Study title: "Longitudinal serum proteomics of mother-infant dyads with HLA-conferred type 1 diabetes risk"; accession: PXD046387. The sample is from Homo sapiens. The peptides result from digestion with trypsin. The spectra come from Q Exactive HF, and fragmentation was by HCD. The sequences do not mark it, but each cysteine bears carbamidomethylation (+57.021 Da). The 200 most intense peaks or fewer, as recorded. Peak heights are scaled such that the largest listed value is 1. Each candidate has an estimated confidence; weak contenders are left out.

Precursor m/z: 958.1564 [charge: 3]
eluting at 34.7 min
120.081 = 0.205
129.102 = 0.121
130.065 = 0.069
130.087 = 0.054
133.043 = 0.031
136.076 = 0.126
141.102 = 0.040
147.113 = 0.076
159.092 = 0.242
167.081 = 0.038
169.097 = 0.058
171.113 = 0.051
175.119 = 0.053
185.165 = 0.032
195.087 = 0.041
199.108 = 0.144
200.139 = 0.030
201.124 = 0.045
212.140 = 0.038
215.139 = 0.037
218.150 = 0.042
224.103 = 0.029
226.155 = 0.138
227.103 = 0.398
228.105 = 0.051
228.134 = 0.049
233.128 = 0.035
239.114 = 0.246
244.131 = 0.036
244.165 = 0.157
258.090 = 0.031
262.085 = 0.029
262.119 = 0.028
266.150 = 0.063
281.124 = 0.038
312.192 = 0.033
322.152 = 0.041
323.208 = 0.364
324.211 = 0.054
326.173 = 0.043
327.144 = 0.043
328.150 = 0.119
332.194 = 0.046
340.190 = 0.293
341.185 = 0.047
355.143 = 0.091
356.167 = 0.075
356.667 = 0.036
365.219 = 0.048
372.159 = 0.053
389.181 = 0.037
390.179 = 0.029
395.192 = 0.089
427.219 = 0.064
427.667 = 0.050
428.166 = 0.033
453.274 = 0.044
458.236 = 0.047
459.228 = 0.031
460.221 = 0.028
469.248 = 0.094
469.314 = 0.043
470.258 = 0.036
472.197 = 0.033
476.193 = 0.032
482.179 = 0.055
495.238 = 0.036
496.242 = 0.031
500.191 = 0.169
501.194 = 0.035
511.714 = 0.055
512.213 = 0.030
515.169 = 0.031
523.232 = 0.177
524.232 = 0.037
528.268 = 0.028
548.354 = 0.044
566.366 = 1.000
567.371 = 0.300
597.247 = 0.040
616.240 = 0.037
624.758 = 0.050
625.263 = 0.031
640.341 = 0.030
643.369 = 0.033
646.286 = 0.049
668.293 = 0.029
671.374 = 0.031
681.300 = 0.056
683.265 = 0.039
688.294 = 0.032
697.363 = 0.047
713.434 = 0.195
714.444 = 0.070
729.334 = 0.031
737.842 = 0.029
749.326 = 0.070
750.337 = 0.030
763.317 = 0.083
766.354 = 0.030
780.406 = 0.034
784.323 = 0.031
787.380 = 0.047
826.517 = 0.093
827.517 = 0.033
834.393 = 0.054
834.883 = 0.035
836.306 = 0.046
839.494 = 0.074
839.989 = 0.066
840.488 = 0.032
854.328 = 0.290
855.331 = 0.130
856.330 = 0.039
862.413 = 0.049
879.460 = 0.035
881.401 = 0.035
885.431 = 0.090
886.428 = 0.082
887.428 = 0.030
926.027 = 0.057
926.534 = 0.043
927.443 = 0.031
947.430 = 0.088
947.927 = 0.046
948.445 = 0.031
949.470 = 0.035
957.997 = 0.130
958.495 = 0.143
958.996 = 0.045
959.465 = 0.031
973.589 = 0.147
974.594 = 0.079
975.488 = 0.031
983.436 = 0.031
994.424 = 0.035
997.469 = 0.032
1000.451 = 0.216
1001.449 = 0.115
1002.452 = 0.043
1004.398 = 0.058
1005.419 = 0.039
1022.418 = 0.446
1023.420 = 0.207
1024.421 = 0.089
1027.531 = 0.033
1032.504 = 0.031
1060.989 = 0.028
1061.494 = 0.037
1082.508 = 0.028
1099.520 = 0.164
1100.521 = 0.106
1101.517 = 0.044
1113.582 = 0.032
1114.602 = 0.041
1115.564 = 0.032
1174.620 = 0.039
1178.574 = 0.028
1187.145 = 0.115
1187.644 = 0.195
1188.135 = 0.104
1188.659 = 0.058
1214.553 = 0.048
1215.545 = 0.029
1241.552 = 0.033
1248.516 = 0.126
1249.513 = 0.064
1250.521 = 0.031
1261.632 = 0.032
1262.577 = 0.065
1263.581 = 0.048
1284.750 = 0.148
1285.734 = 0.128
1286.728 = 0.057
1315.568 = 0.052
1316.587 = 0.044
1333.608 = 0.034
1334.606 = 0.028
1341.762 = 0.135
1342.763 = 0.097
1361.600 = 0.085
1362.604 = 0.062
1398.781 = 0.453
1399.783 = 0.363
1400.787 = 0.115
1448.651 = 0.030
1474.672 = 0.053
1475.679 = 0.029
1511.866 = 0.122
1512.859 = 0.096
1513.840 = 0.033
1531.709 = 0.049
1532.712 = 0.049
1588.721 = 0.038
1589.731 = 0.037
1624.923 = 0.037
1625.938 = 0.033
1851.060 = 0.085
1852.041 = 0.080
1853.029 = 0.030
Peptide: THTCPPCPAPELLGGPS[Formyl]VFLFPPKPK
Estimated confidence: very likely
Could also be: none in contention
Modified residues: formylation on S17
Calculated mass: 2871.4452 Da
Precursor mass error: +0.8 ppm
Matched intensity: 61%
Bonds covered: 18 of 25
Precursor neutral mass: 2871.447 Da
Residues whose order the peaks leave open: T1-H2, T3-C4, P6-C7, P10-E11, P16-V18, P23-K24
Explained peaks: y1 (147.113), y2 (244.165), y4 (469.314), y5 (566.366), y6 (713.434), y7 (826.517), y8 (973.589), y11 (1284.750), y12 (1341.762), y12++ (671.374), y13 (1398.781), y14 (1511.866), y17 (1851.060), y17++ (926.027), y22++ (1187.145), b2 (239.114), b4 (500.191), b5 (597.247), b7 (854.328), b7++ (427.667), b8++ (476.193), b9 (1022.418), b9++ (511.714), b11 (1248.516), b11++ (624.758), b12 (1361.600), b12++ (681.300), b13 (1474.672), b13++ (737.842), b14 (1531.709), b14++ (766.354), b15 (1588.721), y1-H2O (129.102), y1-NH3 (130.087), y2-H2O (226.155), b3-H2O (322.152), b4-H2O (482.179), b7-H2O (836.306), b9-H2O (1004.398), b16-H2O++ (834.393), a4 (472.197), a9 (994.424), a12 (1333.608), int PA-CO (141.102), int PA (169.097), int LG (171.113), int PE-CO (199.108), int PE (227.103), int LGG (228.134), int CP (258.090), int TC (262.085), int PAP (266.150), int PPK (323.208), int CPP (355.143), int PAPE (395.192), int PELL (453.274), int PPCPA (523.232), immonium F (120.081), immonium C(cam) (133.043), int PE isotope (228.105), int PPK isotope (324.211), b7++ isotope (428.166), b4 isotope (501.194), b9++ isotope (512.213), int PPCPA isotope (524.232), y5 isotope (567.371), b11++ isotope (625.263), y7 isotope (827.517), b7 isotope (855.331), b7 2nd isotope (856.330), y17++ isotope (926.534), y8 isotope (974.594), b9 isotope (1023.420), b9 2nd isotope (1024.421), y22++ isotope (1187.644), b11 isotope (1249.513), b11 2nd isotope (1250.521), a12 isotope (1334.606), y12 isotope (1342.763), b12 isotope (1362.604), y13 isotope (1399.783), y13 2nd isotope (1400.787), b13 isotope (1475.679), y14 isotope (1512.859), b14 isotope (1532.712), b15 isotope (1589.731)